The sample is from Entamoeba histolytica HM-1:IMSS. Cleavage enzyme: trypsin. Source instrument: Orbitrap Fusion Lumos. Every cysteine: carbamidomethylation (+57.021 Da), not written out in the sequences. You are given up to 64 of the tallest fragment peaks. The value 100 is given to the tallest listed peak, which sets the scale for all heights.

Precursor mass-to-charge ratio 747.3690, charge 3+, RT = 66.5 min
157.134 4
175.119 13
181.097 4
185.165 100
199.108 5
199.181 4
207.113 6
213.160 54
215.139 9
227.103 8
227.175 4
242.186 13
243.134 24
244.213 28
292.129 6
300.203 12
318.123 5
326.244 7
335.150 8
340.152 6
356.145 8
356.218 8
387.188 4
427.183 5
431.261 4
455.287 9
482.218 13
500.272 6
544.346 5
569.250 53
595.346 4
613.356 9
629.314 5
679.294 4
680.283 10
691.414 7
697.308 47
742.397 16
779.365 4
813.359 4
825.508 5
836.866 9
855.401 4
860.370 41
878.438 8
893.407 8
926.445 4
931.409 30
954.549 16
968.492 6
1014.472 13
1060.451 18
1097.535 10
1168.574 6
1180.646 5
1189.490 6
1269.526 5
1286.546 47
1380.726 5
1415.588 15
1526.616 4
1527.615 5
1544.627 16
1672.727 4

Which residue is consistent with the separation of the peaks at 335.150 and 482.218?
The difference is 147.068, which corresponds to phenylalanine (F), residue mass 147.068.

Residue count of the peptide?
18 amino acid residues.

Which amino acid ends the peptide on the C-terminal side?
R, that is, arginine.

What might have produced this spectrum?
{"VILELKEEPEEAYQSFCR": "99%"}

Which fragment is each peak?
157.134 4 ?
175.119 13 y1
181.097 4 ?
185.165 100 a2
199.108 5 int EP-CO
199.181 4 int IL-CO
207.113 6 ?
213.160 54 b2
215.139 9 int LE-CO
227.103 8 int EP
227.175 4 int IL
242.186 13 int LK
243.134 24 int LE
244.213 28 ?
292.129 6 int YQ
300.203 12 ?
318.123 5 y2-NH3
326.244 7 b3
335.150 8 y2
340.152 6 y5-H2O^2
356.145 8 int EEP
356.218 8 int ILE
387.188 4 int KEE
427.183 5 int PEEA
431.261 4 ?
455.287 9 b4
482.218 13 y3
500.272 6 int ELKE
544.346 5 ?
569.250 53 y4
595.346 4 ?
613.356 9 ?
629.314 5 ?
679.294 4 y5-H2O
680.283 10 y5-NH3
691.414 7 ?
697.308 47 y5
742.397 16 ?
779.365 4 ?
813.359 4 ?
825.508 5 b7
836.866 9 y13^2
855.401 4 ?
860.370 41 y6
878.438 8 ?
893.407 8 y14^2
926.445 4 ?
931.409 30 y7
954.549 16 b8
968.492 6 ?
1014.472 13 y16^2
1060.451 18 y8
1097.535 10 ?
1168.574 6 ?
1180.646 5 b10
1189.490 6 y9
1269.526 5 y10-NH3
1286.546 47 y10
1380.726 5 b12
1415.588 15 y11
1526.616 4 y12-H2O
1527.615 5 y12-NH3
1544.627 16 y12
1672.727 4 y13

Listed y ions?
y1, y2, y3, y4, y5, y6, y7, y8, y9, y10, y11, y12, y13, y14 and y16.